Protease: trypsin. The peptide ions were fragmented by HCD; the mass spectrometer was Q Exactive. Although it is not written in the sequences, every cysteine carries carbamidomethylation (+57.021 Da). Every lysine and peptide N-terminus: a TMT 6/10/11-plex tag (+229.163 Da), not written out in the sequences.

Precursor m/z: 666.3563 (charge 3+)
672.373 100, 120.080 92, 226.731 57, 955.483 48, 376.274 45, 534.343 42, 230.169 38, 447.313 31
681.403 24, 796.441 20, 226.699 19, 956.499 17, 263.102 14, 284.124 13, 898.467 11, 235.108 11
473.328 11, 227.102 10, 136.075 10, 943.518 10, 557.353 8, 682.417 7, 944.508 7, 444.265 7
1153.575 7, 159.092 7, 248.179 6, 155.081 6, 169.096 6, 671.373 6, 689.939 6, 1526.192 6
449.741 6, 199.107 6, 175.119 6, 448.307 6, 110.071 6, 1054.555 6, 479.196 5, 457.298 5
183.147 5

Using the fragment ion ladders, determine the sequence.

The neutral mass calculated from the precursor m/z 666.3563 and charge 3+ is 1996.047 Da.

For the y series, read from the C-terminus and start from water plus a proton (19.018):
y1 376.274: +357.256 = K(+229.16)
y2 447.313: +71.039 = A
y3 534.343: +87.030 = S
y4 681.403: +147.060 = F
y5 796.441: +115.038 = D
y6 943.518: +147.077 = F
What is left from the last y ion to MH+: 1053.54 = a stretch of undetermined residues

b ions in order from the N-terminus, measured from a proton (1.007):
b2 444.265: +443.258 = a gap, perhaps D + V, after taking off the terminal +229.16
b3 557.353: +113.088 = L/I
b4 672.373: +115.020 = D
b6 898.467: +226.094 = a gap, perhaps E + P
b7 955.483: +57.016 = G
b8 1054.555: +99.072 = V

What the steps support is [443.258 Da]LD[226.094 Da]GVFDFSAK; they leave the rest open. Mass does not tell L from I, so L stands for either.

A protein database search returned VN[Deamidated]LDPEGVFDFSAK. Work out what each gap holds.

[TMT6plex]-VN[Deamidated] weighs 443.258, for the gap of 443.258.
PE weighs 226.095, for the gap of 226.094.
Its calculated mass is 1996.056 Da, and the precursor gives 1996.047.

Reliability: 98%
Matched peaks:
y1	376.274
y2	447.313
y3	534.343
y4	681.403
y5	796.441
y6	943.518
b2	444.265
b3	557.353
b4	672.373
b6	898.467
b7	955.483
b8	1054.555
PE-CO internal	199.107
PE internal	227.102
FS internal	235.108
FD internal	263.102
PEG internal	284.124
immonium F	120.080
whole tag	230.169
y4 isotope	682.417
y6 isotope	944.508
b7 isotope	956.499